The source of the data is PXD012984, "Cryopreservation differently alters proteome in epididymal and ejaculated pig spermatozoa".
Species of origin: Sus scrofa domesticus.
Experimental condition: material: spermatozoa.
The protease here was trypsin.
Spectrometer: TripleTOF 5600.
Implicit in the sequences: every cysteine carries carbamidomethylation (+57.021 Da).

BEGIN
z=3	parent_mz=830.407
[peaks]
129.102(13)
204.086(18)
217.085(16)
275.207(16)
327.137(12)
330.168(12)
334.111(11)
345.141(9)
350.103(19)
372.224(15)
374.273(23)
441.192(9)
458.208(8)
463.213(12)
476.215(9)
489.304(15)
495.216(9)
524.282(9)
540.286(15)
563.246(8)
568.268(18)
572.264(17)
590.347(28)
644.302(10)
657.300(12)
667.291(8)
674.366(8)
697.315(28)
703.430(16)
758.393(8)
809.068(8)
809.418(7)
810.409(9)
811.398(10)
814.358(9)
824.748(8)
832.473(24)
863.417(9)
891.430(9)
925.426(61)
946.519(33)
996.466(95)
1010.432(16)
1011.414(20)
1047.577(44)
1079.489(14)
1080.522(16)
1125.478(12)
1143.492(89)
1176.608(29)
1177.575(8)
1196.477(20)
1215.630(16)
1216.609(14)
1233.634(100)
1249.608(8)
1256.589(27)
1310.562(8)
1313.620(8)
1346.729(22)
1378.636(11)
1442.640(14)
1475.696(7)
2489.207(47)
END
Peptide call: SEITHELDAM(ox)IGETNELTDVKK 99%
PTMs: oxidation on M10 | Elemental formula: C104H173N27O41S | Explained intensity: 76% | Residues whose order the peaks leave open: S1-E2, T4-H5
Fragment ions: 275.207 y2+, 374.273 y3+, 489.304 y4+, 590.347 y5+, 703.430 y6+, 832.473 y7+, 946.519 y8+, 1047.577 y9+, 524.282 y9++, 1176.608 y10+, 1233.634 y11+, 1346.729 y12+, 1080.522 y19++, 217.085 b2+, 330.168 b3+, 568.268 b5+, 697.315 b6+, 810.409 b7+, 925.426 b8+, 463.213 b8++, 996.466 b9+, 1143.492 b10+, 572.264 b10++, 1256.589 b11+, 1313.620 b12+, 657.300 b12++, 1442.640 b13+, 129.102 y1-H2O+, 1215.630 y11-H2O+, 1216.609 y11-NH3+, 1125.478 b10-H2O+, 563.246 b10-H2O++, 1249.608 b12-CH4SO+, 809.068 precursor-CH4SO+++, 824.748 precursor-NH3+++, 2489.207 precursor+, 345.141 ETN internal, 495.216 HELD internal